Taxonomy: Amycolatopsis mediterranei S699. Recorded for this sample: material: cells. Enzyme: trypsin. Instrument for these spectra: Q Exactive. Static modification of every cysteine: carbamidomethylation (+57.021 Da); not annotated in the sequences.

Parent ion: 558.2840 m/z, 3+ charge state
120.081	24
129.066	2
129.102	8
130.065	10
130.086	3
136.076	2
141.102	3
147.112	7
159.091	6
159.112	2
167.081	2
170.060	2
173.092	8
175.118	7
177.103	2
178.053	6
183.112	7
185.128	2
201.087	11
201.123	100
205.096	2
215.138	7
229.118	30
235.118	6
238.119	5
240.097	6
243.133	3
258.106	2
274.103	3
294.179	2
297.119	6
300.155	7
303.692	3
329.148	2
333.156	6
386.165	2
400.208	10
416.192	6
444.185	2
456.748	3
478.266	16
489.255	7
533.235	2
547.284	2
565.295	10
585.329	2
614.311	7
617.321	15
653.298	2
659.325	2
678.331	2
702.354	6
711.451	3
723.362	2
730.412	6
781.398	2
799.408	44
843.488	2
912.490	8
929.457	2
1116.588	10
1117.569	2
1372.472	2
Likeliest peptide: DLAEQGFLPHSPSFK
Match confidence: confident, 99%
Modified residues: none; Molecular formula: C77H113N19O23; Calculated mass: 1671.8257 Da; Cleavages seen: 10 of 14; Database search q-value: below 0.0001; Protein match: Alpha/beta hydrolase (RAM_10860, A0A9R0NU45); Protein positions: 164-178; Measured neutral mass: 1671.830 Da
Assignments:
| m/z | ion |
|---|---|
| 120.081 | F immonium |
| 129.102 | y_1-H2O |
| 130.086 | y_1-NH3 |
| 147.112 | y_1 |
| 173.092 | int AE-CO |
| 177.103 | int GF-CO |
| 185.128 | int LA |
| 201.087 | int AE |
| 201.123 | a_2 |
| 205.096 | int GF |
| 229.118 | b_2 |
| 235.118 | int PH |
| 240.097 | int EQ-H2O |
| 258.106 | int EQ |
| 294.179 | y_2 |
| 300.155 | b_3 |
| 333.156 | int QGF |
| 386.165 | int AEQG |
| 400.208 | y_7++ |
| 456.748 | y_8++ |
| 478.266 | y_4 |
| 547.284 | y_5-H2O |
| 565.295 | y_5 |
| 614.311 | y_11-NH3++ |
| 653.298 | int PHSPSF |
| 678.331 | y_12-H2O++ |
| 702.354 | y_6 |
| 781.398 | y_7-H2O |
| 799.408 | y_7 |
| 912.490 | y_8 |
| 1116.588 | y_10 |
Probable co-eluting peptide: SGELLAELER (2+), giving y_1 175.118, b_3 274.103, y_5 617.321, y_6 730.412, y_7 843.488